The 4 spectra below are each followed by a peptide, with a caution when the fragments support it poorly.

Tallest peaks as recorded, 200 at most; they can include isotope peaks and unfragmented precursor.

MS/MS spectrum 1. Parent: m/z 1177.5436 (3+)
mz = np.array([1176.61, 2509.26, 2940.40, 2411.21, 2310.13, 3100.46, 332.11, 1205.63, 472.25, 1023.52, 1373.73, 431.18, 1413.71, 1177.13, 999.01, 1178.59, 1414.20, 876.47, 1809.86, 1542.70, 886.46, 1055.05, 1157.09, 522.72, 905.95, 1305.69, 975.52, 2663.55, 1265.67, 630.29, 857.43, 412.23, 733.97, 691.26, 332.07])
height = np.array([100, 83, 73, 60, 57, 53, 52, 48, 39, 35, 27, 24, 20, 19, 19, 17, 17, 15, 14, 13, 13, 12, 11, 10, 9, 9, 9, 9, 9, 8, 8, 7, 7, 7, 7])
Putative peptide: SDEVC(+57.02)N(+0.98)GC(+57.02)VVVSDLSVSVQC(+57.02)ALQHALTEPAER, 60% / SDEVC(+57.02)NGC(+57.02)VVVSDLSVSVQC(+57.02)ALQ(+0.98)HALTEPAER, 20% / SDEVC(+57.02)NGC(+57.02)VVVSDLSVSVQ(+0.98)C(+57.02)ALQHALTEPAER, 10% / something unlisted, 10%
The site of the modification is ambiguous.
From protein: Polyamine deacetylase HDAC10 (hdac10, F1QCV2) | Protein's organism: Danio rerio
Ions assigned (top candidate): b3 = 332.11; b4 = 431.18; y4 = 472.25; y8 = 886.46; y9 = 1023.52; y19²⁺ = 1055.05; y22²⁺ = 1205.63; y23 = 2509.26; y27 = 2940.40; y28 = 3100.46

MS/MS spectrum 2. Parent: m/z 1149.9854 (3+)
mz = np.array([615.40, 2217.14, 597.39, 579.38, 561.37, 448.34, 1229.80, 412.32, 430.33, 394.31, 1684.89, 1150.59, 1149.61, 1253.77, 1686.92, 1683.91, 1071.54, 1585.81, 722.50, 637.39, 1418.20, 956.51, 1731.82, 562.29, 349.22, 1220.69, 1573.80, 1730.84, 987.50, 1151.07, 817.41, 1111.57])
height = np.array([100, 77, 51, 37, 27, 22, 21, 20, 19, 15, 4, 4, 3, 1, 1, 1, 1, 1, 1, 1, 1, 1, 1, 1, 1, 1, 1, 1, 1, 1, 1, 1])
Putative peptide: KKVPVQVPKPKPPLTDQNVSRPVTSTVSQYK isolated at M+2, 40% / KKVPVQVPKPKPPLTDQN(+0.98)VSRPVTSTVSQYK isolated at M+1, 10% / something unlisted, 50%
The extra dalton could be deamidation or an isotope peak.
Ions assigned (top candidate): b11²⁺ = 615.40; b11 = 1229.80; y20 = 2217.14

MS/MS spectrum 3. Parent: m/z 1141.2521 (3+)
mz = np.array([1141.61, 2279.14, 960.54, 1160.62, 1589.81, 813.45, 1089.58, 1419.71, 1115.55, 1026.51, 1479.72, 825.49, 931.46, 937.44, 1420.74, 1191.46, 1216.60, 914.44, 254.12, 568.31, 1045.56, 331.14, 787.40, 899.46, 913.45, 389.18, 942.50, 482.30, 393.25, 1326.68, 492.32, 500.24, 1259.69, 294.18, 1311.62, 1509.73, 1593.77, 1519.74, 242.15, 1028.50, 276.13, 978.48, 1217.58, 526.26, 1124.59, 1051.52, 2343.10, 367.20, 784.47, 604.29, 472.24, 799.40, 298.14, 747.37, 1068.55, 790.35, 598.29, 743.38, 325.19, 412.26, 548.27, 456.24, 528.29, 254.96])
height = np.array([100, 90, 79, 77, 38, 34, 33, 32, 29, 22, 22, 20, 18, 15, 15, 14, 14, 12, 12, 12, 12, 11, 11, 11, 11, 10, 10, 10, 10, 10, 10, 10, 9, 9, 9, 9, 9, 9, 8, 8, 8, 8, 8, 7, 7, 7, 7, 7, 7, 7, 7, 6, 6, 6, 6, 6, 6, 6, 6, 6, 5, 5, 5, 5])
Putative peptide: DSITTWQVLAVSMSPTLGIC(+57.02)VAEPEEIVVFK isolated at M+2, 90%
Modifications: carbamidomethylation on C20 | From protein: Complement C3a.1 precursor (c3a.1, A0A8M1P7C1) | Protein's organism: Danio rerio
Ions assigned: y2 = 294.18; b3-H2O = 298.14; internal GIC(+57.02) = 331.14; internal TTW = 389.18; y3 = 393.25; y4 = 492.32; b5-H2O = 500.24; b8-H2O = 913.45; b8-NH3 = 914.44; b8 = 931.46; y17-NH3²⁺ = 942.50; y8 = 960.54; b9-H2O = 1026.51; y19-NH3²⁺ = 1051.52; y9 = 1089.58; b10 = 1115.55; y10 = 1160.62; y11 = 1259.69; y12 = 1419.71; b14 = 1519.74; y14 = 1589.81

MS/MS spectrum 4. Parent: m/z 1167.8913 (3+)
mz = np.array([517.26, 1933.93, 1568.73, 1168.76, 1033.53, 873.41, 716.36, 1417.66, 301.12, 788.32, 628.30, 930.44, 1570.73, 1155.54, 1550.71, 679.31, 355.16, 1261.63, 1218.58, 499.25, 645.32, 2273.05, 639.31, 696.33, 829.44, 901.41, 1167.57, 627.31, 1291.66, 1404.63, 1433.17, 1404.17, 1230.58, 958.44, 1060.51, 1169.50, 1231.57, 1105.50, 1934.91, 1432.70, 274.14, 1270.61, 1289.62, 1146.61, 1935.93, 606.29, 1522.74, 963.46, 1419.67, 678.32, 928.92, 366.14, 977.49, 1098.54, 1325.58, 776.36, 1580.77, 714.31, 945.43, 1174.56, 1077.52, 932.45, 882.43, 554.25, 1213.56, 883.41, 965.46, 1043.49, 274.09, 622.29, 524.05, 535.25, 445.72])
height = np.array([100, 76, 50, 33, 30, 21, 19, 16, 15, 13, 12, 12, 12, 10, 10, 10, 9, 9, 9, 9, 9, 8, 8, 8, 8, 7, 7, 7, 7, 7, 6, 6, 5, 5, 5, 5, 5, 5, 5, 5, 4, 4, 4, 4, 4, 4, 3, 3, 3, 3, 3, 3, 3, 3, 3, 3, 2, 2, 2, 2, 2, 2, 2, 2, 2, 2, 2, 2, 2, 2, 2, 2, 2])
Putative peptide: NGEIGPAGPP(+15.99)GPP(+15.99)GP(+15.99)PGAP(+15.99)GPSGGGFDIGFIAQP(+15.99)QEK, 30% / NGEIGPAGP(+15.99)PGPP(+15.99)GPP(+15.99)GAP(+15.99)GPSGGGFDIGFIAQP(+15.99)QEK, 10% / something unlisted, 60%
The site of the modification is ambiguous.
Ions assigned (top candidate): b3 = 301.12; internal P(+15.99)GPS = 355.16; y4-H2O = 499.25; y4 = 517.26; internal PP(+15.99)GPP(+15.99)G = 535.25; b7-NH3 = 622.29; y5-H2O = 627.31; y5-NH3 = 628.30; b7 = 639.31; y5 = 645.32; b8-H2O = 678.32; b8-NH3 = 679.31; b8 = 696.33; y6 = 716.36; b9-NH3 = 776.36; y7 = 829.44; y17-H2O²⁺ = 873.41; y17²⁺ = 882.43; b11-H2O = 945.43; b11 = 963.46; y9 = 1033.53; b12-NH3 = 1043.49; b12 = 1060.51; y10 = 1146.61; b13-H2O = 1155.54; b14-NH3 = 1213.56; b14 = 1230.58; y11 = 1261.63; y27-H2O²⁺ = 1289.62; y14 = 1522.74; b18-H2O = 1550.71; b18 = 1568.73; y19 = 1933.93

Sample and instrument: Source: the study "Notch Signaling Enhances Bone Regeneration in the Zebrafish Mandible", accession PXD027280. Sample origin: Danio rerio. Protein cleavage by trypsin. The peptides were measured on Q Exactive HF. Processing: isotope clusters collapsed and converted to charge 1; other peaks left as measured.